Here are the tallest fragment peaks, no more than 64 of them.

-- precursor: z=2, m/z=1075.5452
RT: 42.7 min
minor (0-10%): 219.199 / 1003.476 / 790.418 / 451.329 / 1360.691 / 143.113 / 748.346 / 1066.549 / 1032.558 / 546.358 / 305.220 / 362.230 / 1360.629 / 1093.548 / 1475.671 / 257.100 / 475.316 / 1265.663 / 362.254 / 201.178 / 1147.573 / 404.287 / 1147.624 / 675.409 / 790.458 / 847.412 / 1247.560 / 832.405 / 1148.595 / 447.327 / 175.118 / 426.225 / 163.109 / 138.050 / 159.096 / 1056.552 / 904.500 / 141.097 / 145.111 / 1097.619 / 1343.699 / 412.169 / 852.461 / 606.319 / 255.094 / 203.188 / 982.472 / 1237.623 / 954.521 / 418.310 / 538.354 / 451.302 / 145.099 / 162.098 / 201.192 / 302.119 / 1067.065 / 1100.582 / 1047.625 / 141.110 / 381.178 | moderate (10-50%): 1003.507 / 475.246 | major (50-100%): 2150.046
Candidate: [iTRAQ8plex]-GLAEDIEN[Deamidated]GVVSADWNR - firm, 99%
Elemental formula: C85[13C]7H144N25[15N]O33
Explained intensity: 54%
Protein's organism: Arachis hypogaea
Neutral mass: 2149.076 Da
Residues the ladder does not order: G9-V10, S12-D14, W15-N16
Annotation: 175.118 y1; 362.230 b1; 447.327 a2; 475.246 y3; 475.316 b2; 546.358 b3; 675.409 b4; 748.346 y6; 790.418 b5; 847.412 y7; 1003.507 y9; 1032.558 b7; 1066.549 parent-H2O^2; 1147.573 b8; 1247.560 y11; 1360.629 y12; 1475.671 y13; 2150.046 parent

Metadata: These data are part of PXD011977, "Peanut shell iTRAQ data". The specimen is from Arachis hypogaea. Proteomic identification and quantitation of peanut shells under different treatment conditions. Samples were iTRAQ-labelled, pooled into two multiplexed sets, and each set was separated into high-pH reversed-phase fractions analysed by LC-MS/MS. Conditions of this sample: run type: fraction series; material: shell; extract: high-pH reversed-phase peptide fraction; itraq channels: mixed treatment conditions. Enzyme: trypsin. Instrument for these spectra: TripleTOF 5600.